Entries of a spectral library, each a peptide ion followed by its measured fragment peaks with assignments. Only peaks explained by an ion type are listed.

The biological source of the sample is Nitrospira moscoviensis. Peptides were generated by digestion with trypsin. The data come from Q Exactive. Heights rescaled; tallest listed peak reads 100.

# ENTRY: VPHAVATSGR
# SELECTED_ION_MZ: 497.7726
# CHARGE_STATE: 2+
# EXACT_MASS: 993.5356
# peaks
70.066  40 (imm(P))
72.081  27 (imm(V))
110.071  100 (imm(H))
112.087  5 (imm(R-NH3))
175.118  16 (y(1))
181.107  14 (internal HA-CO)
209.103  29 (internal HA)
235.117  20 (internal PH)
399.712  30 (y(8)^2)
448.234  13 (y(9)^2)
491.254  17 (y(5))
590.320  30 (y(6))
661.357  46 (y(7))
798.412  10 (y(8))
END
Assignment confidence: 99%

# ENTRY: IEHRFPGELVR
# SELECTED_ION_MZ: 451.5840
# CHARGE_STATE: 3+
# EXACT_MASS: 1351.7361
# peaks
110.071  100 (imm(H))
112.087  6 (imm(R-NH3))
120.081  25 (imm(F))
175.118  57 (y(1))
215.139  6 (a(2))
387.272  6 (y(3))
487.276  8 (y(8)^2)
555.807  15 (y(9)^2)
556.312  17 (y(5)-NH3)
620.332  7 (y(10)^2)
653.367  11 (y(6)-NH3)
670.381  7 (y(6))
END
Assignment confidence: 99%

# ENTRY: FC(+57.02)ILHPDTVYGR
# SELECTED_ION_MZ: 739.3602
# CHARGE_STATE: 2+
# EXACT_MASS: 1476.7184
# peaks
110.071  100 (imm(H))
112.086  10 (imm(R-NH3))
120.080  17 (imm(F))
133.042  13 (imm(C(cam)))
136.075  17 (imm(Y))
175.118  53 (y(1))
308.104  32 (b(2))
421.185  17 (b(3))
534.273  8 (b(4))
595.312  17 (y(5))
807.394  64 (y(7))
1057.522  13 (y(9))
END
Assignment confidence: 99%